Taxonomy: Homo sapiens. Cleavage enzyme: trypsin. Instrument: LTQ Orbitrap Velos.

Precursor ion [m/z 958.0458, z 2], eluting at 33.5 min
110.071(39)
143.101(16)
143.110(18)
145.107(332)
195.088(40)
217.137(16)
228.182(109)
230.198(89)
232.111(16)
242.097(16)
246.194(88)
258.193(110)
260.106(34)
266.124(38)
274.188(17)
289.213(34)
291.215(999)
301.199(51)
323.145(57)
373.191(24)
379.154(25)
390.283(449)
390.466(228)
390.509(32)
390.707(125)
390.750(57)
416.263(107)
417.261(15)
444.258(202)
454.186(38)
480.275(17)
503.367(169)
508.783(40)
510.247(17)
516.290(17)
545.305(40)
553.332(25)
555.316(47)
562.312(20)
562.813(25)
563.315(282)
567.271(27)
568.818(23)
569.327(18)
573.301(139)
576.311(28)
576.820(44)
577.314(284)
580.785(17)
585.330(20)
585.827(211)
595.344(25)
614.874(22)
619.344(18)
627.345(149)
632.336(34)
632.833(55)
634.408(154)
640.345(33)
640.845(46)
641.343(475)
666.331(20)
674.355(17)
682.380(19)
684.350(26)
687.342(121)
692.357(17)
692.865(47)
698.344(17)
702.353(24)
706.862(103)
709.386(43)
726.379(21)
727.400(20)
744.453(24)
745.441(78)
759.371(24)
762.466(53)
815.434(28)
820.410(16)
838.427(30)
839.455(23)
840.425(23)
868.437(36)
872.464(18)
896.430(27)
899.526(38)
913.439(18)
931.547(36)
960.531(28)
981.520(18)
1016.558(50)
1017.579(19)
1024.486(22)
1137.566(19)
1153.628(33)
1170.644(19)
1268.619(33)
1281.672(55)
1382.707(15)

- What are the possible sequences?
  (itraq4)-LGEENK(itraq4)GHQMLVK(itraq4)
Certainty: high, 99%

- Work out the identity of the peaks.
  110.071 = imm H, 145.107 = whole tag, 195.088 = int. GH, 230.198 = a1, 232.111 = int. QM-CO, 258.193 = b1, 260.106 = int. QM, 266.124 = int. HQ, 274.188 = y1-NH3, 291.215 = y1, 323.145 = int. GHQ, 373.191 = int. QML, 390.283 = y2, 416.263 = a3, 417.261 = a3+i, 444.258 = b3, 454.186 = int. GHQM, 480.275 = b6²⁺, 503.367 = y3, 508.783 = b7²⁺, 510.247 = int. HQML, 516.290 = int. ENK(itraq4), 545.305 = a4, 573.301 = b4, 577.314 = b8²⁺, 595.344 = int. K(itraq4)GHQ, 614.874 = y8²⁺, 632.336 = b9-H2O²⁺, 632.833 = b9-NH3²⁺, 634.408 = y4, 641.343 = b9²⁺, 687.342 = b5, 698.344 = b10-NH3²⁺, 706.862 = b10²⁺, 745.441 = y5-NH3, 762.466 = y5, 899.526 = y6, 1016.558 = b7, 1153.628 = b8, 1281.672 = b9

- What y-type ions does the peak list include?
  y1, y2, y3, y4, y5, y6 and y8.

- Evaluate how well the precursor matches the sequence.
  That is an error of +2.5 ppm, since the calculated m/z is 958.0434.

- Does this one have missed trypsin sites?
  1 skipped, after K6.